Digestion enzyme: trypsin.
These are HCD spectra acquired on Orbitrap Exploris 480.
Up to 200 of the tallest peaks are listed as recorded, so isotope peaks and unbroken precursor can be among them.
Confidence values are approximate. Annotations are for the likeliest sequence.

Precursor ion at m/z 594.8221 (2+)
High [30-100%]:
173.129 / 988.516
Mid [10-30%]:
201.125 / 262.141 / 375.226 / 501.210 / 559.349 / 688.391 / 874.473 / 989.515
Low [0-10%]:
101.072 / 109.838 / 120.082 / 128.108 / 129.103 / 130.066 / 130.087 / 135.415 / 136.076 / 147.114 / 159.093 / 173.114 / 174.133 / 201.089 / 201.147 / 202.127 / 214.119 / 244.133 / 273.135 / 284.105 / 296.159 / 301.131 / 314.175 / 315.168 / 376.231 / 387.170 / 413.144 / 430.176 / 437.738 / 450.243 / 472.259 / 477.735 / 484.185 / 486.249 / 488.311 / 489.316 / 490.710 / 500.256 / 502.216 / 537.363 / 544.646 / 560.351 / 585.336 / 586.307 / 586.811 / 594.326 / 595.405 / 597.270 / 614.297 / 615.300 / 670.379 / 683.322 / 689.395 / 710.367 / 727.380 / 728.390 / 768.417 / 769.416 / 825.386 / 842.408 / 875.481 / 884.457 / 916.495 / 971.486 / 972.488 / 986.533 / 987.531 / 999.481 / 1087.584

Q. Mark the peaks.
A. 147.114 = y1 +K | 262.141 = y2 +D | 375.226 = y3 +I | 488.311 = y4 +I | 559.349 = y5 +A | 688.391 = y6 +E | 874.473 = y7 +W | 437.738 = y7^2 | 988.516 = y8 +N | 1087.584 = y9 +V | 201.125 = b2 +TV | 315.168 = b3 +N | 129.103 = y1-H2O | 130.087 = y1-NH3 | 244.133 = y2-H2O | 670.379 = y6-H2O | 971.486 = y8-NH3 | 486.249 = y8-NH3^2 | 683.322 = b6-H2O | 173.129 = a2 | 586.307 = precursor-NH3^2 | 201.089 = EA internal | 214.119 = VN internal | 273.135 = NW-CO internal | 301.131 = NW internal | 314.175 = EAI internal | 387.170 = WEA internal | 430.176 = NWE internal | 500.256 = WEAI internal | 501.210 = NWEA internal | 159.093 = imm. W | 174.133 = a2 M+1 | 202.127 = b2 M+1 | 376.231 = y3 M+1 | 489.316 = y4 M+1 | 502.216 = NWEA internal M+1 | 560.351 = y5 M+1 | 586.811 = precursor-NH3^2 M+1 | 689.395 = y6 M+1 | 875.481 = y7 M+1 | 972.488 = y8-NH3 M+1 | 989.515 = y8 M+1

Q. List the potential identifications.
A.
* TVNWEAIIDK: confident, 99%

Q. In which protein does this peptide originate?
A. NHLP leader peptide family natural product (C3Y92_15575, A0A4P6HMX9, Solidesulfovibrio carbinolicus), residues 3 to 12.

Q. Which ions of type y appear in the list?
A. y1, y2, y3, y4, y5, y6, y7, y8 and y9.